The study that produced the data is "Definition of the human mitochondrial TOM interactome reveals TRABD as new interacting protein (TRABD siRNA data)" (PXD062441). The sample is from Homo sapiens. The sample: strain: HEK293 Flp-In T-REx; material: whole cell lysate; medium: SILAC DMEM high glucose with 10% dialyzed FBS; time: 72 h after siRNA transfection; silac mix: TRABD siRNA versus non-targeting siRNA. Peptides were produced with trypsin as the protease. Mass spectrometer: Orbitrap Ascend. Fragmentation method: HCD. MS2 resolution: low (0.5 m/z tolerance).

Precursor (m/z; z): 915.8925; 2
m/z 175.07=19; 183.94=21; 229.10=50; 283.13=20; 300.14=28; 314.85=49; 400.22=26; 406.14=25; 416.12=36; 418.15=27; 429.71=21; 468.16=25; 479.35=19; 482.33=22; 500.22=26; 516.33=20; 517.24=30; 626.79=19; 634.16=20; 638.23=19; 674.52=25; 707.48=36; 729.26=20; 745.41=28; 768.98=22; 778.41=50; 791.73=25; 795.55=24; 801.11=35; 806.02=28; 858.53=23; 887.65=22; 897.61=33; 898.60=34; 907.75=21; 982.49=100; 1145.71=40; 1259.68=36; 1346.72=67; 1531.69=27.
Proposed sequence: (+57.02)-GNAGQSNYGFANSAMER
Reliability: about even
Next best: nothing close
Labelled peaks:
y1: 175.07
y6: 707.48
y7: 778.41
y9: 982.49
y10: 1145.71
y11: 1259.68
y12: 1346.72
y14: 1531.69
b2: 229.10
b3: 300.14
y3-NH3: 418.15
b3-NH3: 283.13
b5-NH3: 468.16
p-NH3 2+: 907.75